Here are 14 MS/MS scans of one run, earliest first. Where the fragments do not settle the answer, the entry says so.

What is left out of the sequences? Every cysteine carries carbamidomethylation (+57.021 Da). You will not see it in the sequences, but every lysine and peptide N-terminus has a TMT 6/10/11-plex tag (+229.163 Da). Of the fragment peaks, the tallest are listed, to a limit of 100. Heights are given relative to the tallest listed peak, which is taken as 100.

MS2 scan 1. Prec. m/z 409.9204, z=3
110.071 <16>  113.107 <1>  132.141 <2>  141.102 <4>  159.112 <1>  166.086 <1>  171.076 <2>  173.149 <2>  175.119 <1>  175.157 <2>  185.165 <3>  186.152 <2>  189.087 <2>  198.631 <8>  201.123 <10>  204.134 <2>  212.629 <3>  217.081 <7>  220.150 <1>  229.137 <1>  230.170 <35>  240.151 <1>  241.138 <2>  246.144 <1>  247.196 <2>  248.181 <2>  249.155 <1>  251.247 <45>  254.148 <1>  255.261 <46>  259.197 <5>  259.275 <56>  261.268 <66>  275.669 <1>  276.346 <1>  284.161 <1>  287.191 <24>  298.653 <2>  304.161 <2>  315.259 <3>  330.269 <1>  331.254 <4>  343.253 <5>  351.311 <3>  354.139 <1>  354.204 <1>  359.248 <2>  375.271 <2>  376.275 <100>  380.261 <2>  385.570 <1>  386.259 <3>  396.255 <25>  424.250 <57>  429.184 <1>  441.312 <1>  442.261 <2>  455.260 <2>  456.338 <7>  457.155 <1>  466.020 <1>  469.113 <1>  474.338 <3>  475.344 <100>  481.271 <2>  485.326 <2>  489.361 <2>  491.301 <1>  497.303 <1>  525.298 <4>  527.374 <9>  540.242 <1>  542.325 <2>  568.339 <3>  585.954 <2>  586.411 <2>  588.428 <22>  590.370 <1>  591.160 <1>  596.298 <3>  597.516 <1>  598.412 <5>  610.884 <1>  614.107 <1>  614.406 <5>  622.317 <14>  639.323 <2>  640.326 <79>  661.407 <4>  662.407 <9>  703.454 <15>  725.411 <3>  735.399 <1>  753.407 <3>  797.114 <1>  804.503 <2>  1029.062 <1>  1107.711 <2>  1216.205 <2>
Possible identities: {"GHTDIVK": 0.75, "GHTDLVK": 0.25}
Fragment ions, assuming the first: {"y1": 376.275, "y2": 475.344, "y3": 588.428, "y4": 703.454, "y5": 804.503, "b1": 287.191, "b2": 424.250, "b2^2": 212.629, "b3": 525.298, "b4": 640.326, "b5": 753.407, "y1-NH3": 359.248, "b3-H2O^2": 254.148, "b4-H2O": 622.317, "b5-H2O": 735.399, "a1": 259.197, "a2": 396.255, "a3": 497.303, "a5": 725.411, "TD-CO internal": 189.087, "TD internal": 217.081, "HTD internal": 354.139, "Imm-H": 110.071, "cleaved tag": 230.170}

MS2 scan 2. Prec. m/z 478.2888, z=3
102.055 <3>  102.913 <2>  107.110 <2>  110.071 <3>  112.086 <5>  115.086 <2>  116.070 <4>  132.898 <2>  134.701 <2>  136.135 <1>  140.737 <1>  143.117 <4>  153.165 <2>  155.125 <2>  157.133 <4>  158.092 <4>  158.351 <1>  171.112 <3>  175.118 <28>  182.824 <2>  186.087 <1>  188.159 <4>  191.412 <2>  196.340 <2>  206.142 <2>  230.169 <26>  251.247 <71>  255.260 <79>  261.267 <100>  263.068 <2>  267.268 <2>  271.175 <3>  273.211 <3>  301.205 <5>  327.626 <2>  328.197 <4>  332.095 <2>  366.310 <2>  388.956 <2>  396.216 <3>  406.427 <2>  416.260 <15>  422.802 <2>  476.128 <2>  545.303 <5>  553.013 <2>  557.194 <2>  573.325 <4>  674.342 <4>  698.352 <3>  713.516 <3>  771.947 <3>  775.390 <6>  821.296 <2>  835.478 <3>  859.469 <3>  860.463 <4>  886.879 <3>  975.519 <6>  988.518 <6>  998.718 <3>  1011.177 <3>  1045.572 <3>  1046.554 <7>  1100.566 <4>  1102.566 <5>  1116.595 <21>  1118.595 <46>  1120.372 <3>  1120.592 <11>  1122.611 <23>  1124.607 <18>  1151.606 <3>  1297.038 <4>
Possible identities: {"AKTEEAGLR": 0.90}
Fragment ions: {"y1": 175.118, "y4": 416.260, "y5": 545.303, "y6": 674.342, "y7": 775.390, "b1": 301.205, "b7^2": 573.325, "y1-NH3": 158.092, "y2-NH3": 271.175, "y3-NH3": 328.197, "a1": 273.211, "Imm-E": 102.055, "Imm-R-NH3": 112.086, "cleaved tag": 230.169}

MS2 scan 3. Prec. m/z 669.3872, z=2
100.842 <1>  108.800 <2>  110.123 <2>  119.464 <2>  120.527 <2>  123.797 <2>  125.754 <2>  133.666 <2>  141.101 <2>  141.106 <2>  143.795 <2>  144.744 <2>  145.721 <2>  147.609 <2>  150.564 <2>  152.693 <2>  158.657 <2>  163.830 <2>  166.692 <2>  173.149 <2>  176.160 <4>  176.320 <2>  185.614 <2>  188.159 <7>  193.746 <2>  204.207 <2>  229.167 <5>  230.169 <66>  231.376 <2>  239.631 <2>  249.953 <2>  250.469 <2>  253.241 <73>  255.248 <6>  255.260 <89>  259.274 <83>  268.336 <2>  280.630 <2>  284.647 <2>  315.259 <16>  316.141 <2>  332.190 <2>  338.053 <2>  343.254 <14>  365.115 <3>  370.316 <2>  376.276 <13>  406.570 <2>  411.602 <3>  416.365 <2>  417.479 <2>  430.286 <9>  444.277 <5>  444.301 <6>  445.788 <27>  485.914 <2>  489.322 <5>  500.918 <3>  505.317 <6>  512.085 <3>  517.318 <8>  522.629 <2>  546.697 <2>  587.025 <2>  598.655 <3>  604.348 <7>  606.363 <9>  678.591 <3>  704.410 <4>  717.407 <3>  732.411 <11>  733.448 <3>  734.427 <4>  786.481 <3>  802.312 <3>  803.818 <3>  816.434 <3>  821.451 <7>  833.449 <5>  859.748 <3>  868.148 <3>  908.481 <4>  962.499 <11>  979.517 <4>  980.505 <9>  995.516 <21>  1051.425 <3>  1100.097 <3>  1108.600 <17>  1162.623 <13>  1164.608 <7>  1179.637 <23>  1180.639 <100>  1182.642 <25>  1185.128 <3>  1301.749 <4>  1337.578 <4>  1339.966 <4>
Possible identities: {"LSSSQTEK": 0.99}
Fragment ions: {"y1": 376.276, "y2": 505.317, "y3": 606.363, "y4": 734.427, "y5": 821.451, "y6": 908.481, "y7": 995.516, "b1": 343.254, "b2": 430.286, "b3": 517.318, "b4": 604.348, "b5": 732.411, "b6": 833.449, "b7": 962.499, "y4-NH3": 717.407, "b6-NH3": 816.434, "a1": 315.259, "a3": 489.322, "a5": 704.410, "cleaved tag": 230.169}

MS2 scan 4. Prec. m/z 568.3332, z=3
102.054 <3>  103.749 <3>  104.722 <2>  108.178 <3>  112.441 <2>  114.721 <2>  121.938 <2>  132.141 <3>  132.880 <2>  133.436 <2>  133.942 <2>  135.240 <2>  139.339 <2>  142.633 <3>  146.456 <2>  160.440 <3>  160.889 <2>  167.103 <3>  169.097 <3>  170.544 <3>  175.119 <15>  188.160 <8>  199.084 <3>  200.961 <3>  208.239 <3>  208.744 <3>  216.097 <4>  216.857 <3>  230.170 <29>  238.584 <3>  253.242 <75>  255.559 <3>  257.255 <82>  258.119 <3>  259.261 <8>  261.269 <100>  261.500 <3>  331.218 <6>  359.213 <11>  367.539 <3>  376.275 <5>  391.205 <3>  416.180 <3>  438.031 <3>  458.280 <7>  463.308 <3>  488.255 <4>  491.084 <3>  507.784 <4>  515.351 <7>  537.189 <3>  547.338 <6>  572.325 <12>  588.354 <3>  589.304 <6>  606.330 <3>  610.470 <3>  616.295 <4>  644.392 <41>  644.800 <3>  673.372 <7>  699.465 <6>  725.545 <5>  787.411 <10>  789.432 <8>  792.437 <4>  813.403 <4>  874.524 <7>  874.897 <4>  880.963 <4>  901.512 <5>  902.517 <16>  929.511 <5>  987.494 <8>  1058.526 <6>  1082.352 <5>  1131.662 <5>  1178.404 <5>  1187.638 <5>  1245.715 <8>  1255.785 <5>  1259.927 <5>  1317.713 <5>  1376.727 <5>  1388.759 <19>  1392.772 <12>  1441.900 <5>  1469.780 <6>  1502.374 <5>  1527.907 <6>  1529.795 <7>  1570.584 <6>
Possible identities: {"EVNTNAEALKR": 0.90}
Fragment ions: {"y1": 175.119, "y8": 1131.662, "y9": 1245.715, "b1": 359.213, "b2": 458.280, "b3": 572.325, "b4": 673.372, "b5": 787.411, "b7": 987.494, "b8": 1058.526, "y2-NH3": 515.351, "y4-NH3": 699.465, "a1": 331.218, "Imm-E": 102.054, "cleaved tag": 230.170}

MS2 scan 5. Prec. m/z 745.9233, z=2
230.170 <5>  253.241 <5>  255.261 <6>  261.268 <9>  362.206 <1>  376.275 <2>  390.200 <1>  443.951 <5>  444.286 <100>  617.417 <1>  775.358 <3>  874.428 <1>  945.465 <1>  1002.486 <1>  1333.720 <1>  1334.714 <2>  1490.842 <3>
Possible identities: {"CQQEVAGLK": 0.90}
Fragment ions: {"y1": 376.275, "y4": 617.417, "b1": 390.200, "b4": 775.358, "b5": 874.428, "b6": 945.465, "b7": 1002.486, "a1": 362.206, "parent": 1490.842, "cleaved tag": 230.170}

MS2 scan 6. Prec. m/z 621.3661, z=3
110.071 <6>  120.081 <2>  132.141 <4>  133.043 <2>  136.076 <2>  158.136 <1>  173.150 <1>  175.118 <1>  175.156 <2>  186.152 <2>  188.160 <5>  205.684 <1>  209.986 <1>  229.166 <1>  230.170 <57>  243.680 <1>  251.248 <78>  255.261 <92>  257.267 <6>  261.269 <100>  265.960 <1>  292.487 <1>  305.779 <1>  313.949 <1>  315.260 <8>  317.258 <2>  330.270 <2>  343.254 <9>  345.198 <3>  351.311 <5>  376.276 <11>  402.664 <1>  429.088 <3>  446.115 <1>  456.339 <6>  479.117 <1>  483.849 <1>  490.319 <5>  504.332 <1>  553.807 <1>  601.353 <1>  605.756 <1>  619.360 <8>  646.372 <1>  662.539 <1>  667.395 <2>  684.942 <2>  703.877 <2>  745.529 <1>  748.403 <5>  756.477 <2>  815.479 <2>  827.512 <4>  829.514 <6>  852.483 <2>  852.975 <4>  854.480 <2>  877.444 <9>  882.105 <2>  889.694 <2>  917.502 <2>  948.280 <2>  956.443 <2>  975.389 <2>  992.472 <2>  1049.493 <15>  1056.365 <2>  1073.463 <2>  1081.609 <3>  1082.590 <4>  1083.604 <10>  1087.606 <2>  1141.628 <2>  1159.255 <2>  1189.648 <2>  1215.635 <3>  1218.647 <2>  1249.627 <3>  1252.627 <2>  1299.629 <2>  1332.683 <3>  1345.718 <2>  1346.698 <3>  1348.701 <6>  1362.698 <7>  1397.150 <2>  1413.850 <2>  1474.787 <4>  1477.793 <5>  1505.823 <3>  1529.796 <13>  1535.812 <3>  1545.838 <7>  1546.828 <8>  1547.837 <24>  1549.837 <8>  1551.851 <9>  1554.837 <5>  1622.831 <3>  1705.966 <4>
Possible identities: {"LLKGDEEENK": 0.90}
Fragment ions: {"y1": 376.276, "y2": 490.319, "y3": 619.360, "y4": 748.403, "y5": 877.444, "y6": 992.472, "y7": 1049.493, "y8^2": 703.877, "b1": 343.254, "b2": 456.339, "y3-H2O": 601.353, "a1": 315.260, "cleaved tag": 230.170}

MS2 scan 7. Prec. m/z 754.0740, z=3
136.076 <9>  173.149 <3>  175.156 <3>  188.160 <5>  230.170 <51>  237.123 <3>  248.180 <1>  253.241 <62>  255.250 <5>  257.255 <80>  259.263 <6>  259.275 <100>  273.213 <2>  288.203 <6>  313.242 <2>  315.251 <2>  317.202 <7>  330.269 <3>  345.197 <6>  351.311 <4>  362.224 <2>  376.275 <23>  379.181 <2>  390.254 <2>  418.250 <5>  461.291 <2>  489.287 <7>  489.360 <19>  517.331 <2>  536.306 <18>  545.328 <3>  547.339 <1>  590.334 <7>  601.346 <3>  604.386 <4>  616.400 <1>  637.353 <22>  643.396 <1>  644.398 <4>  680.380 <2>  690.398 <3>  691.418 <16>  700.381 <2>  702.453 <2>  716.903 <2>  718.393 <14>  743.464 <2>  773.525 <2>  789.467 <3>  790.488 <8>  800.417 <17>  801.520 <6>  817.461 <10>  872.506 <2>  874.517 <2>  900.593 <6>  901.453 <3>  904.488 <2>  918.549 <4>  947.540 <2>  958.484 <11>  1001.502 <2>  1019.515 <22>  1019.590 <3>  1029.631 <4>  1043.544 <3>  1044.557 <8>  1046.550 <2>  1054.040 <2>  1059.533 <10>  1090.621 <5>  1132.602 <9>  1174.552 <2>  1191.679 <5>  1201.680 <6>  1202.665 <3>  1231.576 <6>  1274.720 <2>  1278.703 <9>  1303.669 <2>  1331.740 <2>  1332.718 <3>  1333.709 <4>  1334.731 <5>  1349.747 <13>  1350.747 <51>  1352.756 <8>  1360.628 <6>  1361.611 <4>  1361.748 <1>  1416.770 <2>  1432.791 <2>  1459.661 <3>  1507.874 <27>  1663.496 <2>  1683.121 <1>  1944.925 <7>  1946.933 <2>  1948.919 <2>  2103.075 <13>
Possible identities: {"DKVVEGDTGTYTCK": 0.99}
Fragment ions: {"y1": 376.275, "y2": 536.306, "y3": 637.353, "y4": 800.417, "y6": 958.484, "y7": 1059.533, "y8": 1174.552, "y9": 1231.576, "y10": 1360.628, "b1": 345.197, "b2": 702.453, "b3": 801.520, "b4": 900.593, "b5": 1029.631, "b7": 1201.680, "b7^2": 601.346, "b9^2": 680.380, "a1": 317.202, "a3": 773.525, "Imm-Y": 136.076, "cleaved tag": 230.170}

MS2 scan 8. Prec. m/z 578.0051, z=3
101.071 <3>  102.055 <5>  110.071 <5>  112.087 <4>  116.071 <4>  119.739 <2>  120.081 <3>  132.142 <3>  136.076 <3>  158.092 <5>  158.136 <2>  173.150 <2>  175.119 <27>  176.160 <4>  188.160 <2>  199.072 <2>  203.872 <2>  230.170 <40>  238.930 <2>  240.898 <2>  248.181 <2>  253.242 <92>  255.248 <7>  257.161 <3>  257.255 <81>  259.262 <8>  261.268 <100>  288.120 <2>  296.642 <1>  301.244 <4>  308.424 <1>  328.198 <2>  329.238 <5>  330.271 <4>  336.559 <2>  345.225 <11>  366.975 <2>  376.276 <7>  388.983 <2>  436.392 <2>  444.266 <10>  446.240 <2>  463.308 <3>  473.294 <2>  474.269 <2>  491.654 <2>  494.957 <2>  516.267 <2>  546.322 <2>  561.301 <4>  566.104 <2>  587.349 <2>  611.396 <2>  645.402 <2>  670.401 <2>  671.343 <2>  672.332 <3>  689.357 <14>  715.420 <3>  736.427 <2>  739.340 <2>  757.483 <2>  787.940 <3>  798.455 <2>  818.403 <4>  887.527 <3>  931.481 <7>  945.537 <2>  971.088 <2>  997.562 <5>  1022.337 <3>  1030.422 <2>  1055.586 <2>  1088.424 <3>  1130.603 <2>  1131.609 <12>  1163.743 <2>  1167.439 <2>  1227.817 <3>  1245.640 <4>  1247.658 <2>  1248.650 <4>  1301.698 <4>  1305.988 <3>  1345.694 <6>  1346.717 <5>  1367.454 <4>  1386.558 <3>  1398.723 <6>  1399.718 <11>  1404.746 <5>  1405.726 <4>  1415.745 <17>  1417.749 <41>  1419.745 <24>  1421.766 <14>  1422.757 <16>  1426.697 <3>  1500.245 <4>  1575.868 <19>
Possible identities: {"VDKLEQSEAVR": 0.90}
Fragment ions: {"y1": 175.119, "y3": 345.225, "y4": 474.269, "y5": 561.301, "y6": 689.357, "y7": 818.403, "y8": 931.481, "b1": 329.238, "b2": 444.266, "y1-NH3": 158.092, "y2-NH3": 257.161, "y3-NH3": 328.198, "y6-H2O": 671.343, "y6-NH3": 672.332, "a1": 301.244, "Imm-Q": 101.071, "Imm-E": 102.055, "Imm-R-NH3": 112.087, "cleaved tag": 230.170}

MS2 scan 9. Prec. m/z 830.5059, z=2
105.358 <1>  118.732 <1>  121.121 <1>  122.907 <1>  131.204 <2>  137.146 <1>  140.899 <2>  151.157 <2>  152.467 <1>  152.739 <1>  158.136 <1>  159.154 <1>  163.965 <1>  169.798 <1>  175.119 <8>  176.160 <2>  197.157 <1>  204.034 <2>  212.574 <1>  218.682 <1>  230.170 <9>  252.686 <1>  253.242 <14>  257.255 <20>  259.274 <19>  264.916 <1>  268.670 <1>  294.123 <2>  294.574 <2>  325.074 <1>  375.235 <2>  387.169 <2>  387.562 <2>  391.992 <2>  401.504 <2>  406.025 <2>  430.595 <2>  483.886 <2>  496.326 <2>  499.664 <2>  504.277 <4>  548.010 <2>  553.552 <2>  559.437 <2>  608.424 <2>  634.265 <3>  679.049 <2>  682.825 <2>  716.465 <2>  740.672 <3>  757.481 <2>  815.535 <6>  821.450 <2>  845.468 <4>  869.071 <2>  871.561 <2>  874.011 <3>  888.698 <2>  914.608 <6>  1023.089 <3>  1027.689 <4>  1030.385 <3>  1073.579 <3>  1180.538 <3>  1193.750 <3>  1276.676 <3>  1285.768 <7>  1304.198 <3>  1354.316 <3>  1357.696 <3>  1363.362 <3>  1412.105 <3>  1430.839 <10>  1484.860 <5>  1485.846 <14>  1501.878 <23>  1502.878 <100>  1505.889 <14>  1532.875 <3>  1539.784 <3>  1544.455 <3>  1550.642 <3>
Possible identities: {"KEVVIEETVR": 0.90}
Fragment ions: {"y1": 175.119, "y3": 375.235, "y4": 504.277, "y7": 845.468, "y9": 1073.579, "b2": 716.465, "b3": 815.535, "b4": 914.608, "b5": 1027.689, "b7": 1285.768, "a1": 559.437, "cleaved tag": 230.170}

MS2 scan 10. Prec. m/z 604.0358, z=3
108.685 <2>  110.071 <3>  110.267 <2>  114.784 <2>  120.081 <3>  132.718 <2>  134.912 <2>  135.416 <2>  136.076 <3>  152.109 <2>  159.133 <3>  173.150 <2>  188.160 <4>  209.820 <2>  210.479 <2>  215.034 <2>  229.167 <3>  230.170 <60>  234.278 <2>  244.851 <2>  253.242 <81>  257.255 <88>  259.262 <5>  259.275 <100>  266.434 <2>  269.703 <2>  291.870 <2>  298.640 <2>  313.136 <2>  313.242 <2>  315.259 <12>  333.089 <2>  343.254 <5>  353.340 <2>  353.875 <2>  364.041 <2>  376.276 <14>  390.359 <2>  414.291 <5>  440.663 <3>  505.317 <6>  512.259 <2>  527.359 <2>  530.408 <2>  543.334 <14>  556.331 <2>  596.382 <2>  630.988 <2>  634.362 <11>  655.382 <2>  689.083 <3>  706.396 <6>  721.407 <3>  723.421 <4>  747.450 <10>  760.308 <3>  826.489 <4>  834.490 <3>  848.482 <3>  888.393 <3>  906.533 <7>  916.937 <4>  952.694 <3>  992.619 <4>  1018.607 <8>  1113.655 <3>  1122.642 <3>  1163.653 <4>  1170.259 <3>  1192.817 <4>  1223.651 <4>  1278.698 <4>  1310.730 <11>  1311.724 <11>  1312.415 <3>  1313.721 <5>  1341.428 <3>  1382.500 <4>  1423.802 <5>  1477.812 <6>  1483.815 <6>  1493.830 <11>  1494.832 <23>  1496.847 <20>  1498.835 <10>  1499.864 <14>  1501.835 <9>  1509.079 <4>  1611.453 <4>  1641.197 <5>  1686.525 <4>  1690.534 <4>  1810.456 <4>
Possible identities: {"IAEYKIEEK": 0.90}
Fragment ions: {"y1": 376.276, "y2": 505.317, "y3": 634.362, "y4": 747.450, "b1": 343.254, "b2": 414.291, "b3": 543.334, "b4": 706.396, "a1": 315.259, "Imm-Y": 136.076, "cleaved tag": 230.170}

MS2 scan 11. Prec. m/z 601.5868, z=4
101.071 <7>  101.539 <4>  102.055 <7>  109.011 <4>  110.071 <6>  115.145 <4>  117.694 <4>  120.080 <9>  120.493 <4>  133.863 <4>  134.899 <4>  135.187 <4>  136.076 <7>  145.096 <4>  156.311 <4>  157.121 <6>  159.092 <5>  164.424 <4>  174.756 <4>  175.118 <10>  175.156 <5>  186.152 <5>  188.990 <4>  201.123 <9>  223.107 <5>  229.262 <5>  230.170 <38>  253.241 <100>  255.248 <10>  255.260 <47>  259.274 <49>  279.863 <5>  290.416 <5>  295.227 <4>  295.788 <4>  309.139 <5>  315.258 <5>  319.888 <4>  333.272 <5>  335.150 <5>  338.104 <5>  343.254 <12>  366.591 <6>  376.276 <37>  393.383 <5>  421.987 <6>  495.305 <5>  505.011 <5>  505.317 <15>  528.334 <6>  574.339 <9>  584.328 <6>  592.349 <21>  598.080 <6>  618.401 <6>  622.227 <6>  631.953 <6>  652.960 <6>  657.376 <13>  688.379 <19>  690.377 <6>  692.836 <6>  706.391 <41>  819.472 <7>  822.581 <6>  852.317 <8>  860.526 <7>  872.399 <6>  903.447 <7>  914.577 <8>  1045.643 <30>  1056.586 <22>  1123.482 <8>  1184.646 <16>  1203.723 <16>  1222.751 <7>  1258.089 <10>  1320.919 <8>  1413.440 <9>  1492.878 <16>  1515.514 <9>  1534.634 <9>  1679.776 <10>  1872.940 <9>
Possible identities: {"RSQLQVDQLTADLNSEK": 0.90}
Fragment ions: {"y1": 376.276, "y2": 505.317, "y3": 592.349, "y4": 706.391, "y5": 819.472, "b7": 1056.586, "b8": 1184.646, "y3-H2O": 574.339, "y4-H2O": 688.379, "b3-NH3": 584.328, "Imm-Q": 101.071, "Imm-E": 102.055, "cleaved tag": 230.170}

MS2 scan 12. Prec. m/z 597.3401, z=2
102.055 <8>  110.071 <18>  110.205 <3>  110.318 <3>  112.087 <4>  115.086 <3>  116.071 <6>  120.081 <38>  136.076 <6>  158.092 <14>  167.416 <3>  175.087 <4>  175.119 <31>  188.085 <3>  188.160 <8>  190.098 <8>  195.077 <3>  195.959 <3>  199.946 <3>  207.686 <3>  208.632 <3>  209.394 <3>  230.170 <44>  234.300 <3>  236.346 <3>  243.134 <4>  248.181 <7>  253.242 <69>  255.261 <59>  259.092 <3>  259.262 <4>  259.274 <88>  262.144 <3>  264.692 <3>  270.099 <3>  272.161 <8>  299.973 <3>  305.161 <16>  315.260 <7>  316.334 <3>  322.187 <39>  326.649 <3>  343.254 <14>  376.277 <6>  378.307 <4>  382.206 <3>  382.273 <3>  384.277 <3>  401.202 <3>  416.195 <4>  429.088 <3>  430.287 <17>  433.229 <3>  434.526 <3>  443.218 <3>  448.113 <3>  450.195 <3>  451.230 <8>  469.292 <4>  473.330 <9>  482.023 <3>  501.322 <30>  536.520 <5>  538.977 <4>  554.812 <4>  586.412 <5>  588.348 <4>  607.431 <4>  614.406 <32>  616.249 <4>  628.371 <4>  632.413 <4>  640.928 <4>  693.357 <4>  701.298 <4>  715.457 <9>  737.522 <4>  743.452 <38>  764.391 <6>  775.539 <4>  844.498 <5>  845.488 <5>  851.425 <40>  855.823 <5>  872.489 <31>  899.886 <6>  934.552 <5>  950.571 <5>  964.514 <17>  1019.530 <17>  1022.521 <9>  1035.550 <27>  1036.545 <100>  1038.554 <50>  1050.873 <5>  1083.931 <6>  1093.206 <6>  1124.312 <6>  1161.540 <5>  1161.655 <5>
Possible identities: {"LSALEEFR": 0.99}
Fragment ions: {"y1": 175.119, "y2": 322.187, "y3": 451.230, "y5": 693.357, "y6": 764.391, "y7": 851.425, "b1": 343.254, "b2": 430.287, "b3": 501.322, "b4": 614.406, "b5": 743.452, "b6": 872.489, "y1-NH3": 158.092, "y2-NH3": 305.161, "a1": 315.260, "a3": 473.330, "a4": 586.412, "a5": 715.457, "a6": 844.498, "SAL internal": 272.161, "SALE internal": 401.202, "Imm-E": 102.055, "Imm-R-NH3": 112.087, "Imm-F": 120.081, "cleaved tag": 230.170}

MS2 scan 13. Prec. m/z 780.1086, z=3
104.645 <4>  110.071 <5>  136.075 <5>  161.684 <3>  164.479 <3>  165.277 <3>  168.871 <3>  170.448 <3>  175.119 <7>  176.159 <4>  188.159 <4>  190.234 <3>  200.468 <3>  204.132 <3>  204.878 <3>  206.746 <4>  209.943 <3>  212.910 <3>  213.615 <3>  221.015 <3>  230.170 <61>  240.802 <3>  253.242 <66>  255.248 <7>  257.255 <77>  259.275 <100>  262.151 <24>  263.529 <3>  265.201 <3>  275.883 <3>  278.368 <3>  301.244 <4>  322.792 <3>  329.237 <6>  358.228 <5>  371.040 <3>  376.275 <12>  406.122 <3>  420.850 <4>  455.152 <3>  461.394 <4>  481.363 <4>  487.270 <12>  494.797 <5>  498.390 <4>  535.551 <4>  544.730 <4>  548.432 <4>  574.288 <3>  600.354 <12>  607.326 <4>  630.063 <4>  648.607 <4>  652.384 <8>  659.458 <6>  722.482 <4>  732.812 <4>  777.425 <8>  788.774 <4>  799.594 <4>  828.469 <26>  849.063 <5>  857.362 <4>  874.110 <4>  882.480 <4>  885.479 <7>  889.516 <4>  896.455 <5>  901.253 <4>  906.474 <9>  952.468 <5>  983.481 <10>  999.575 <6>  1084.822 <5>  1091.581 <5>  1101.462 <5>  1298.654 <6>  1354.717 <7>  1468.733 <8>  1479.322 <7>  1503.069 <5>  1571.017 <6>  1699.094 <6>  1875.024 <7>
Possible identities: {"QELIDGIKSDEEFK": 0.90}
Fragment ions: {"y1": 376.275, "y3": 652.384, "y5": 896.455, "y6": 983.481, "b1": 358.228, "b2": 487.270, "b3": 600.354, "b5": 828.469, "b6": 885.479, "cleaved tag": 230.170}

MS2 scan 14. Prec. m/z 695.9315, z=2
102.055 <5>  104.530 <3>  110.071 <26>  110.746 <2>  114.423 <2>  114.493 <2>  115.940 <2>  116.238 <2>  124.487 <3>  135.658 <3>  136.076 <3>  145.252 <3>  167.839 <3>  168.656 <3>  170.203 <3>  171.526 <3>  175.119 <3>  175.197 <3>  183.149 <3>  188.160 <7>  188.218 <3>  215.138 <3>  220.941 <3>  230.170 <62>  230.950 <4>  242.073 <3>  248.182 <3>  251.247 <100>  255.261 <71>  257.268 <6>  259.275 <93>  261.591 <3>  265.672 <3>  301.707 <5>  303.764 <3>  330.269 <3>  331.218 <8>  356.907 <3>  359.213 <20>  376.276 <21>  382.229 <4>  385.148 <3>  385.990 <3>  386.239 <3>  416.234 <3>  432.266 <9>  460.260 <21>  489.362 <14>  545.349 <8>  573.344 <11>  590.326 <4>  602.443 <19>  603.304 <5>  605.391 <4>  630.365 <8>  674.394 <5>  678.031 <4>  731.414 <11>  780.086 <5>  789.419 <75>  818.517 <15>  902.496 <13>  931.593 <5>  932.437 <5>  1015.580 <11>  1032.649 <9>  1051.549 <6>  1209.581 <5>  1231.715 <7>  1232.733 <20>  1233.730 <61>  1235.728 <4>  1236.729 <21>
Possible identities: {"ETITDILK": 0.99}
Fragment ions: {"y1": 376.276, "y2": 489.362, "y3": 602.443, "y5": 818.517, "y6": 931.593, "y7": 1032.649, "b1": 359.213, "b2": 460.260, "b3": 573.344, "b4": 674.394, "b5": 789.419, "b6": 902.496, "b7": 1015.580, "a1": 331.218, "a2": 432.266, "a3": 545.349, "Imm-E": 102.055, "cleaved tag": 230.170}

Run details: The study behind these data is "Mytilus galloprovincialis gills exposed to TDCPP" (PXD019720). The sample was sourced from Mytilus galloprovincialis. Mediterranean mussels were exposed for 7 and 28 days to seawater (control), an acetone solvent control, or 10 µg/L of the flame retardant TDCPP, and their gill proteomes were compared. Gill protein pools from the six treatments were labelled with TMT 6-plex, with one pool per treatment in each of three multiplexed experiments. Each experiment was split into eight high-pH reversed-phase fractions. Sample details: run type: fraction series; material: gills; mixed conditions: control, solvent control (acetone) and TDCPP 10 µg/L at 7 and 28 days; extract: high pH reversed-phase peptide fraction; fraction: fraction 4. The proteins had been digested by trypsin. Source instrument: LTQ Orbitrap Elite.